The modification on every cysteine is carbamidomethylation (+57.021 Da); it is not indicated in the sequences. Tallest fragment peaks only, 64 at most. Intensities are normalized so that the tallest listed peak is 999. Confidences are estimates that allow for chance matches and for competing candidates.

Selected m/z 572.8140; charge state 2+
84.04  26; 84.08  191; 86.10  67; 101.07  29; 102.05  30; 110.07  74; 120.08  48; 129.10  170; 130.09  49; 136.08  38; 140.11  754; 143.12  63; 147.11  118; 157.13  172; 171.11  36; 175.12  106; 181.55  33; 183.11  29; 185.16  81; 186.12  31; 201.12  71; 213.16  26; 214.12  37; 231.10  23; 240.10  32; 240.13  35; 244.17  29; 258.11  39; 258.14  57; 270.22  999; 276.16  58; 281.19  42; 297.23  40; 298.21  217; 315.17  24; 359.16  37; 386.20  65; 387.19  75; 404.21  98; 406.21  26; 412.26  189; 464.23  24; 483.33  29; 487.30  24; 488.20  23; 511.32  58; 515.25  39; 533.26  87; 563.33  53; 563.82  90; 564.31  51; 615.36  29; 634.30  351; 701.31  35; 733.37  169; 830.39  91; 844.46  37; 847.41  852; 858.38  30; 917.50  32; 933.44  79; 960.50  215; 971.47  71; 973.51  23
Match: K(prop)LNVTEQEK
Conf.: 0.90
Also possible: n/a
Chemical formula: C49H85N13O18
Calculated monoisotopic mass: 1143.6136 Da
Mass error: -0.1 ppm
Intensity explained: 71%
Bond coverage: 8 of 8
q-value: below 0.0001
Protein: Alpha-enolase (ENO1, P06733)
Peak assignments: y1+ 147.11; y2+ 276.16; y3+ 404.21; y4+ 533.26; y5+ 634.30; y6+ 733.37; y7+ 847.41; y8+ 960.50; b2+ 298.21; b3+ 412.26; b4+ 511.32; y1-H2O+ 129.10; y1-NH3+ 130.09; y2-H2O+ 258.14; y3-H2O+ 386.20; y3-NH3+ 387.19; y4-H2O+ 515.25; y7-NH3+ 830.39; b2-NH3+ 281.19; a1+ 157.13; a2+ 270.22; a4+ 483.33; int. VT-H2O 183.11; int. NV-CO 186.12; int. VT 201.12; int. NV 214.12; int. TE 231.10; int. EQ-H2O 240.10; int. EQ 258.11; int. NVT 315.17; int. TEQ 359.16; int. TEQE 488.20; imm(E-H2O) 84.04; imm(K-NH3) 84.08; imm(L/I) 86.10; imm(Q) 101.07; imm(E) 102.05

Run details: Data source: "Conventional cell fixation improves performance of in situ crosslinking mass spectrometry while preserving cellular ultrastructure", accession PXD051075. Species listed for the study: Escherichia coli and Homo sapiens. Conditions of this sample: strain: A549; material: cells; treatment: no fixation; dose: 1 mM labeling reagent; time: 30 min labeling; medium: Ham's F-12K with 10% FBS. For digestion, trypsin was used. The instrument in this experiment was Orbitrap Eclipse; ions were fragmented by HCD.